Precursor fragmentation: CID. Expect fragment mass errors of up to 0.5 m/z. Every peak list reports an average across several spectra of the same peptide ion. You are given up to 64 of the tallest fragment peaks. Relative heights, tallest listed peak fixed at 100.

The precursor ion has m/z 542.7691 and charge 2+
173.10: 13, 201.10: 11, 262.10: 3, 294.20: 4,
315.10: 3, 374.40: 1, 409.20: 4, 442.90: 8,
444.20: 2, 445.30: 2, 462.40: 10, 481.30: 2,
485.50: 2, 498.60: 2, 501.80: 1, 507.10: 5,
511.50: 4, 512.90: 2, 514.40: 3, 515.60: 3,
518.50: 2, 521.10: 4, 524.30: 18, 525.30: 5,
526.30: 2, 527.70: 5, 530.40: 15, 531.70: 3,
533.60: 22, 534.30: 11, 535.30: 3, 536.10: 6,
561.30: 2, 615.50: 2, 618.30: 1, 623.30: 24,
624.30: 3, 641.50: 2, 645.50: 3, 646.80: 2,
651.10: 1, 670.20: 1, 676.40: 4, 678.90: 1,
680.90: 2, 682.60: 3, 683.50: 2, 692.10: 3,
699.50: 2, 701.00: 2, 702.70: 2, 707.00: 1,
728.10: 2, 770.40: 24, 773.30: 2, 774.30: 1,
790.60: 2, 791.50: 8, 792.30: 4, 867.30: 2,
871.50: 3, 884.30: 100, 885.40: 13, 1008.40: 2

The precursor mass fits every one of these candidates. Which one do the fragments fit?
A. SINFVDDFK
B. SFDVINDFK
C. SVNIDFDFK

The peptide is SINFVDDFK (A). Counting the matched b and y ions gives 13 for A, 5 for B and 4 for C.

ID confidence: firm, 99%
Matched peaks: 173.10 = a2 | 201.10 = b2 | 294.20 = y2 | 315.10 = b3 | 409.20 = y3 | 442.90 = y7(2+) | 462.40 = b4 | 524.30 = y4 | 525.30 = y4+i | 533.60 = prec-18(2+) | 561.30 = b5 | 623.30 = y5 | 624.30 = y5+i | 676.40 = b6 | 770.40 = y6 | 791.50 = b7 | 884.30 = y7 | 885.40 = y7+i